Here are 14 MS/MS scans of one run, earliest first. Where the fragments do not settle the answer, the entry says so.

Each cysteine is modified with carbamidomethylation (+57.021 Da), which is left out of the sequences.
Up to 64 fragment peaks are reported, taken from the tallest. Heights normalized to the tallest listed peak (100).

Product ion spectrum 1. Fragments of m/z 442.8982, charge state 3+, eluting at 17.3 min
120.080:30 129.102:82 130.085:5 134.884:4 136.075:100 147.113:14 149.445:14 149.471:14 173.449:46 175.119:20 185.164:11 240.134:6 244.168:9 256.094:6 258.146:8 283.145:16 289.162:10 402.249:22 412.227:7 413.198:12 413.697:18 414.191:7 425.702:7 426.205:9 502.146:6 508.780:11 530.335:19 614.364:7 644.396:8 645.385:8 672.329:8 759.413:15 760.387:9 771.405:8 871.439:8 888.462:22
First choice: YFKEN(deam)NKINR
Certainty: 0.60
Alternative assignments: YFKENN(deam)KINR 0.40
Fragment ions for the first candidate: 136.075 = Imm-Y; 120.080 = Imm-F; 402.249 = y3+; 888.462 = y7+; 175.119 = y1+; 530.335 = y4+; 283.145 = a2+; 759.413 = y6+; 508.780 = y8++; 289.162 = y2+; 871.439 = y7-NH3+; 644.396 = y5+; 258.146 = internal KE; 240.134 = internal KE-H2O

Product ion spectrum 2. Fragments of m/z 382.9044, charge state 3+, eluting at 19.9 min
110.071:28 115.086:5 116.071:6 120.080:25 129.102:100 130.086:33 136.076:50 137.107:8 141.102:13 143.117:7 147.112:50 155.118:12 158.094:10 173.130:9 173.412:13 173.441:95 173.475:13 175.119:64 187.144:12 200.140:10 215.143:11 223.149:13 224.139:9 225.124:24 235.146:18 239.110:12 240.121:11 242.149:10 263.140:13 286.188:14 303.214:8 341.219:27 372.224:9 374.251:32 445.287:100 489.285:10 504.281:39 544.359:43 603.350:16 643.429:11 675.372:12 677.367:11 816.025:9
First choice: (+26)-SKVYVVAAKR
Certainty: 0.85
Fragment ions: 445.287 = y4+; 175.119 = y1+; 136.076 = Imm-Y; 544.359 = y5+; 504.281 = b4+; 374.251 = y3+; 341.219 = b3+; 225.124 = b2-NH3+; 235.146 = internal VY-CO; 603.350 = b5+; 286.188 = y2-NH3+; 263.140 = internal VY; 223.149 = y4++; 643.429 = y6+; 242.149 = b2+; 200.140 = internal AK; 158.094 = y1-NH3+; 224.139 = b2-H2O+; 303.214 = y2+

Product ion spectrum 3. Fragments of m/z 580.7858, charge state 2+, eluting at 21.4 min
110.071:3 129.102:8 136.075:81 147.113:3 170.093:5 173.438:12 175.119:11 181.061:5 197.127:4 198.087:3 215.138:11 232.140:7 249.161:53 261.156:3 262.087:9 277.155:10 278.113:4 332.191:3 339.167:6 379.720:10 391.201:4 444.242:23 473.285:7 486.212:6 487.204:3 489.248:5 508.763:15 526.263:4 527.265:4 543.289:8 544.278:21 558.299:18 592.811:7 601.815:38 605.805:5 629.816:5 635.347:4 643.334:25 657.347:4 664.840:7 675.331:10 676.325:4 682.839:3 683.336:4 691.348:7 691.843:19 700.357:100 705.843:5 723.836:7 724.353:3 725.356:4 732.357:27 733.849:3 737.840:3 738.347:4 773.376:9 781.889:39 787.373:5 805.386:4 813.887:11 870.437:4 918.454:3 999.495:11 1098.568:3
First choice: EINM(ox)IPN(deam)ANK
Certainty: 0.50
Fragment ions: 544.278 = y5+; 215.138 = a2+; 129.102 = y1-H2O+; 339.167 = b3-H2O+; 787.373 = y7-NH3+; 657.347 = y6+; 261.156 = y2+; 332.191 = y3+; 147.113 = y1+

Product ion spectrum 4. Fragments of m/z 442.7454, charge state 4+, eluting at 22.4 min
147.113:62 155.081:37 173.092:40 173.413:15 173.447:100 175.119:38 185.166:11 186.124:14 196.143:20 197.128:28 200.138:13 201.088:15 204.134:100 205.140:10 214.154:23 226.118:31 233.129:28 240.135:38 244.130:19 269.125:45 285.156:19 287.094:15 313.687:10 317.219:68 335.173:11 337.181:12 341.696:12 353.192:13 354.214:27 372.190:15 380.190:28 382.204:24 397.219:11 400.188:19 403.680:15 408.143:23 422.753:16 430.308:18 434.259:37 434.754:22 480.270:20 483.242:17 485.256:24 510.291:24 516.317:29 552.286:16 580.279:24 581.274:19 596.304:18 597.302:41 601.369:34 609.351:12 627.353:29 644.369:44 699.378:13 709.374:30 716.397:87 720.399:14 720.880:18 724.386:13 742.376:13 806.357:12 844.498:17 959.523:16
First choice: AEKPGNIVDKN(deam)GNILGK
Certainty: 0.95
Fragment ions: 204.134 = y2+; 716.397 = y7+; 317.219 = y3+; 147.113 = y1+; 269.125 = internal PGN; 597.302 = b6+; 173.092 = a2+; 601.369 = y6+; 233.129 = b5-H2O++; 580.279 = b6-NH3+; 480.270 = y9++; 285.156 = internal GNI; 430.308 = y4+; 596.304 = internal PGNIVD; 844.498 = y8+; 959.523 = y9+; 422.753 = y8++; 201.088 = b2+; 720.399 = y14++; 186.124 = y2-H2O+; 699.378 = y7-NH3+; 397.219 = internal KPGN

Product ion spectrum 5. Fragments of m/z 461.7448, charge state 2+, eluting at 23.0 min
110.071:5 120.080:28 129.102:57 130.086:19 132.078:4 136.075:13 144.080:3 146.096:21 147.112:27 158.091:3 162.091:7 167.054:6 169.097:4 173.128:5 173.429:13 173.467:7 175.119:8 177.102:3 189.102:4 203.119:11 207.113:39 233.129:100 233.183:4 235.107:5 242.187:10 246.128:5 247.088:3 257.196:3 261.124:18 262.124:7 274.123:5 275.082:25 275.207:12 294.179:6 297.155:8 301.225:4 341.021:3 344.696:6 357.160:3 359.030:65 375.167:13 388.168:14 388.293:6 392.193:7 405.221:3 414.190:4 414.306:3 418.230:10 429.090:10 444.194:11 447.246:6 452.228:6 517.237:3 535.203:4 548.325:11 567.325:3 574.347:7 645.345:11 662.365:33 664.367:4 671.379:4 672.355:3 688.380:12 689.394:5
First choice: (+26)-SFNCLKK
Certainty: 0.85
Fragment ions: 233.129 = a2+; 129.102 = y1-H2O+; 662.365 = y5+; 120.080 = Imm-F; 147.112 = y1+; 130.086 = y1-NH3+; 261.124 = b2+; 388.168 = internal NCL; 375.167 = b3+; 275.207 = y2+; 548.325 = y4+; 645.345 = y5-NH3+; 388.293 = y3+; 535.203 = b4+; 357.160 = b3-H2O+; 257.196 = y2-H2O+; 405.221 = y6++

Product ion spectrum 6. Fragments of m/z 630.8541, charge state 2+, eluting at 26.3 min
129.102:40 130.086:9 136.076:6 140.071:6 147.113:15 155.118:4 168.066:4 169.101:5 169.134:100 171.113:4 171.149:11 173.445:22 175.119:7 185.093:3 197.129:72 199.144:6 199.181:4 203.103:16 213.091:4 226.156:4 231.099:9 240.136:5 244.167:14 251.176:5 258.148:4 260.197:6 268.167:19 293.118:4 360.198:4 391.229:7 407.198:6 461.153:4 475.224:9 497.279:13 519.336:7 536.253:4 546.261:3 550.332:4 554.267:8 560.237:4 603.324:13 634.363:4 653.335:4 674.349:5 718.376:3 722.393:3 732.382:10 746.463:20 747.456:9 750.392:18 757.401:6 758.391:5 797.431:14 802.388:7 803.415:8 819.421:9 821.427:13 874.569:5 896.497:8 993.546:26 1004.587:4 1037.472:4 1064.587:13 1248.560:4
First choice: (+26)-AVAPVYDKFPK
Certainty: 0.75
Fragment ions: 169.134 = a2+; 197.129 = b2+; 129.102 = y1-H2O+; 993.546 = y8+; 268.167 = b3+; 750.392 = internal PVYDKF; 147.113 = y1+; 244.167 = y2+; 797.431 = y6+; 1064.587 = y9+; 497.279 = y8++; 475.224 = internal PVYD; 130.086 = y1-NH3+; 896.497 = y7+; 554.267 = internal YDKF; 391.229 = y3+; 519.336 = y4+; 407.198 = internal YDK; 136.076 = Imm-Y; 171.113 = internal VA; 634.363 = y5+; 226.156 = y2-H2O+

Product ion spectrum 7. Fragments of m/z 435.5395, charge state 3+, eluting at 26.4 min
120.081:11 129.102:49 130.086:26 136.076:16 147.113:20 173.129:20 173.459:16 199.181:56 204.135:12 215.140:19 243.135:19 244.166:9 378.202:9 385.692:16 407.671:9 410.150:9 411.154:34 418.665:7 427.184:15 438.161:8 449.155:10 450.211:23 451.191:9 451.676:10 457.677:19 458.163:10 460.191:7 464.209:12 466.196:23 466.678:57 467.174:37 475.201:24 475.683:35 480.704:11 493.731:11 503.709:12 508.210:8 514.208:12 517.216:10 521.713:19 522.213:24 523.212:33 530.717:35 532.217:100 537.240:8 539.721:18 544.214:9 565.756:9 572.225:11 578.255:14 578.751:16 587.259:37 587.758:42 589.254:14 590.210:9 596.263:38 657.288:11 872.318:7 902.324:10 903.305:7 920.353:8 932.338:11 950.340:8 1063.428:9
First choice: IIEIYGAESSGK and a calcium ion in place of two protons (+37.947 Da), position not fixed by the fragments
Certainty: 0.90
Fragment ions: 466.678 = y9-NH3++; 199.181 = a2+; 129.102 = y1-H2O+; 587.758 = y11-NH3++; 596.263 = y11++; 587.259 = y11-H2O++; 530.717 = y10-H2O++; 130.086 = y1-NH3+; 475.201 = y9++; 466.196 = y9-H2O++; 147.113 = y1+; 539.721 = y10++; 136.076 = Imm-Y; 204.135 = y2+; 410.150 = y8-NH3++; 378.202 = y4+; 418.665 = y8++

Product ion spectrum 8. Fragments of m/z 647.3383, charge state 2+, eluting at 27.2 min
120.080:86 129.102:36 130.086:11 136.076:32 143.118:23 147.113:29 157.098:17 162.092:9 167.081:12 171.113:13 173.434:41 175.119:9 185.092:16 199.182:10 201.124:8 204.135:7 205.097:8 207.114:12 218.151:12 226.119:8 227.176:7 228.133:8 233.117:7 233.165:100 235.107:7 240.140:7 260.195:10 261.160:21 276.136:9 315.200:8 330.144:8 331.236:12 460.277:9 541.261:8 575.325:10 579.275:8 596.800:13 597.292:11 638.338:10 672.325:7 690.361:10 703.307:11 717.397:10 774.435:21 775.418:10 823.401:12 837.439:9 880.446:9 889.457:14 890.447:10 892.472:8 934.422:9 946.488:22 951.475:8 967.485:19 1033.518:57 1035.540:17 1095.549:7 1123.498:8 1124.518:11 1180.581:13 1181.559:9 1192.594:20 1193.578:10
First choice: IFSGS(fo)SNLELAK
Certainty: 0.85
Fragment ions: 233.165 = a2+; 120.080 = Imm-F; 1033.518 = y10+; 129.102 = y1-H2O+; 147.113 = y1+; 946.488 = y9+; 261.160 = b2+; 774.435 = y7+; 889.457 = y8+; 1180.581 = y11+; 331.236 = y3+; 218.151 = y2+; 207.114 = internal FS-CO; 130.086 = y1-NH3+; 703.307 = b7-H2O+; 638.338 = parent-H2O++; 460.277 = y4+; 201.124 = y2-NH3+; 228.133 = internal NL; 235.107 = internal FS

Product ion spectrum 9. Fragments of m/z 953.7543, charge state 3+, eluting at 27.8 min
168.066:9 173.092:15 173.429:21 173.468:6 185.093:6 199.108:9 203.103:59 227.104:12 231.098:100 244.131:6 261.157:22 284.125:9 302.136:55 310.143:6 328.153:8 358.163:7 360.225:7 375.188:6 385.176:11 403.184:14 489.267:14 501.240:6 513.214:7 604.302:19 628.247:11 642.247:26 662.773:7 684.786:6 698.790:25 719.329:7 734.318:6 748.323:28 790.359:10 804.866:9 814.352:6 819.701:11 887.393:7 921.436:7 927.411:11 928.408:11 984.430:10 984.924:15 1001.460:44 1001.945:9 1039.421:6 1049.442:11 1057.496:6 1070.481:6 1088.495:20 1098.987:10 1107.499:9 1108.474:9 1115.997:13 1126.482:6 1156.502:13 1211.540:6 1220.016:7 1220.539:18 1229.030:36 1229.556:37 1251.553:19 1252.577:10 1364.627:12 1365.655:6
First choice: TEATPETQGSNELVIYSPNADDEVNK plus a calcium ion in place of two protons (+37.947 Da), site not determined
Certainty: 0.90
Fragment ions: 231.098 = b2+; 203.103 = a2+; 302.136 = b3+; 1001.460 = y9+; 1229.030 = y22++; 261.157 = y2+; 1088.495 = y10+; 1251.553 = y11+; 604.302 = y5+; 1220.539 = y22-NH3++; 173.092 = internal AT; 403.184 = b4+; 489.267 = y4+; 1115.997 = y20++; 227.104 = internal PE; 1364.627 = y12+; 385.176 = b4-H2O+; 790.359 = y7+; 984.430 = b10-H2O+; 284.125 = b3-H2O+; 1107.499 = y20-NH3++; 199.108 = internal TP; 328.153 = internal TPE; 360.225 = y3+; 719.329 = y6+; 501.240 = y9++; 375.188 = a4+; 185.093 = internal SP; 310.143 = internal TPE-H2O; 244.131 = y2-NH3+; 1070.481 = y10-H2O+

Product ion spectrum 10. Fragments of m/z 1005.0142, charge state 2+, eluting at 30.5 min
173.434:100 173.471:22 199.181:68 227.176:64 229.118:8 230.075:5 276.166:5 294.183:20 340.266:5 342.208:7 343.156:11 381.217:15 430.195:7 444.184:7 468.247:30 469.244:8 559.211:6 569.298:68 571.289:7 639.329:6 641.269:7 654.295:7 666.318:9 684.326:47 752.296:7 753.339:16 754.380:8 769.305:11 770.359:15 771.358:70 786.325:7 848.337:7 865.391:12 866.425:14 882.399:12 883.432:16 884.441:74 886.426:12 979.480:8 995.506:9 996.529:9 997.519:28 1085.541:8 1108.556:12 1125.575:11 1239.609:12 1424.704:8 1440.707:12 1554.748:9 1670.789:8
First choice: ILLDNSNNQILSN(deam)TSSFK
Certainty: 0.99
Fragment ions: 884.441 = b8+; 771.358 = y7+; 569.298 = y5+; 199.181 = a2+; 227.176 = b2+; 684.326 = y6+; 468.247 = y4+; 997.519 = y9+; 294.183 = y2+; 883.432 = y16-NH3++; 753.339 = y7-H2O+; 381.217 = y3+; 866.425 = b8-H2O+; 1239.609 = y11+; 1108.556 = b10-NH3+; 1440.707 = b13+; 1125.575 = b10+; 1554.748 = y14+; 666.318 = y6-H2O+; 229.118 = internal LD; 430.195 = internal LDNS; 444.184 = internal SNNQ; 639.329 = b6-NH3+; 340.266 = b3+

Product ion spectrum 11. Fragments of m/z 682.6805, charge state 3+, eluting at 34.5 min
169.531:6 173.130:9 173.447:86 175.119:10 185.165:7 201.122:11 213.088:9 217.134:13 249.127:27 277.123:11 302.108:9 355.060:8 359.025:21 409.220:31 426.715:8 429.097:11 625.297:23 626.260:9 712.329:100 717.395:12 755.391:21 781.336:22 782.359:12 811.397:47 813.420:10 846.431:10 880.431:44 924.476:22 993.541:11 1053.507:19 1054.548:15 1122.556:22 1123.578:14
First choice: M(diox)IFKDNVLELVSTDSFR
Certainty: 0.85
Fragment ions: 712.329 = y6+; 811.397 = y7+; 880.431 = b7+; 409.220 = y3+; 249.127 = a2+; 625.297 = y5+; 1122.556 = b9+; 924.476 = y8+; 277.123 = b2+; 175.119 = y1+

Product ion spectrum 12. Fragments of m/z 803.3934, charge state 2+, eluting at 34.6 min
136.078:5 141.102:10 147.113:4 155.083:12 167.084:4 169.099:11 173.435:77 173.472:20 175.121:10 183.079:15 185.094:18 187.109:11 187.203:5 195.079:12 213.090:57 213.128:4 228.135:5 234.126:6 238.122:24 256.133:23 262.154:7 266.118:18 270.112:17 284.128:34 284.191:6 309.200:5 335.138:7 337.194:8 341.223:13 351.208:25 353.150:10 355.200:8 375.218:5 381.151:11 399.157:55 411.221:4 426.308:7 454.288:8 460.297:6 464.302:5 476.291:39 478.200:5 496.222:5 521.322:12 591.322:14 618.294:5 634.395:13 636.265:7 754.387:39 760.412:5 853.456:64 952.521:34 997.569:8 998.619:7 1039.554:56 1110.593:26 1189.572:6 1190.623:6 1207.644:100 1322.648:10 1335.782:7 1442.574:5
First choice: (+26)-EGADPASVVYDTLSR
Certainty: 0.85
Fragment ions: 1207.644 = y11+; 853.456 = y7+; 213.090 = b2+; 1039.554 = y9+; 399.157 = b4+; 476.291 = y4+; 754.387 = y6+; 284.128 = b3+; 952.521 = y8+; 1110.593 = y10+; 256.133 = a3+; 266.118 = b3-H2O+; 185.094 = a2+; 591.322 = y5+; 195.079 = b2-H2O+; 169.099 = internal PA; 187.109 = internal SV; 141.102 = internal PA-CO; 175.121 = y1+; 355.200 = internal PASV; 262.154 = y2+; 636.265 = b7-H2O+; 1190.623 = y11-NH3+; 478.200 = b5-H2O+; 136.078 = Imm-Y

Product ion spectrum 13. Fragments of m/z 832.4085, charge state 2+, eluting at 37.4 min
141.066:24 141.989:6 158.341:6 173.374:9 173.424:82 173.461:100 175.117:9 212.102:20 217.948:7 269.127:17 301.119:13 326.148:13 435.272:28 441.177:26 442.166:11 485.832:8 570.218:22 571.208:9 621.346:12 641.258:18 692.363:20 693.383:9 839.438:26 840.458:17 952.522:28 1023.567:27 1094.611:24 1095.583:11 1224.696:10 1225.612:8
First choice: (+26)-GGAGGDEAALFAADLFR
Certainty: 0.90
Fragment ions: 952.522 = y8+; 435.272 = y3+; 1023.567 = y9+; 839.438 = y7+; 441.177 = b6+; 1094.611 = y10+; 141.066 = b2+; 570.218 = b7+; 692.363 = y6+; 212.102 = b3+; 641.258 = b8+; 269.127 = b4+; 326.148 = b5+; 621.346 = y5+; 175.117 = y1+

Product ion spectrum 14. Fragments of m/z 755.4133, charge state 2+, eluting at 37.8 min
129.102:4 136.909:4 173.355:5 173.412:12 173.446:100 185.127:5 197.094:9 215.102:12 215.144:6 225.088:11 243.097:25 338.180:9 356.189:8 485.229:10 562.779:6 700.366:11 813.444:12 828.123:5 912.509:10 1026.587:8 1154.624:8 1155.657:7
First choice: (ac)-EALELVISHLTDK
Certainty: 0.85
Fragment ions: 243.097 = b2+; 215.102 = a2+; 813.444 = y7+; 700.366 = y6+; 225.088 = b2-H2O+; 485.229 = b4+; 912.509 = y8+; 338.180 = internal ISH; 356.189 = b3+; 1154.624 = y10+; 129.102 = y1-H2O+

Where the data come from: In terms of species, the sample is from Fusobacterium nucleatum subsp. nucleatum ATCC 23726. Proteins alkylated, acetone precipitated and trypsin digested; peptides desalted and analysed by nano LC-MS/MS on an Orbitrap Fusion with PicoView ion source. Sample conditions: strain: ATCC 23726. The proteins were cleaved with trypsin. Data were collected with HCD fragmentation on Orbitrap Fusion.